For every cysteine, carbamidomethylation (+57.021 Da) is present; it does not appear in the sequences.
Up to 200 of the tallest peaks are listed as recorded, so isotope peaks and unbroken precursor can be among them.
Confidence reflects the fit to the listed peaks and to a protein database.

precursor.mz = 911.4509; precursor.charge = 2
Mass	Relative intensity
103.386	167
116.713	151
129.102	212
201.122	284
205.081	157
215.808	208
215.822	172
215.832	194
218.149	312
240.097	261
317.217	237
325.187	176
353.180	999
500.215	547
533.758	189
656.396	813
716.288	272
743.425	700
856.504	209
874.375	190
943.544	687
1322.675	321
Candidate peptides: {"[Gln->pyro-Glu]-QQLM[Oxidation]TDYSLSPEIVAK": "99%"}
Modifications: cyclisation to pyroglutamate on the N-terminus and oxidation on M4
Formula: C80H128N18O28S
Share of listed intensity explained: 81%
Protein match: Golgi apparatus protein 1 (GLG1, A0A2B4RWU0)
Protein positions: 570-585
Organism: Stylophora pistillata
Neutral mass: 1820.887 Da
Stretches of unproven order: Q1-Q2, T5-D6, P11-I13, A15-K16
Matched peaks:
129.102: y1-H2O
201.122: y2-NH3
218.149: y2
240.097: b2
317.217: y3
325.187: a3
353.180: b3
500.215: b4
656.396: y6
716.288: b6
743.425: y7
856.504: y8
943.544: y9
1322.675: y12

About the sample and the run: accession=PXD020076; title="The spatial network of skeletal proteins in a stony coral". In terms of species, the sample is from Stylophora pistillata. Proteolysis: trypsin. The mass spectrometer used for acquisition was Q Exactive HF.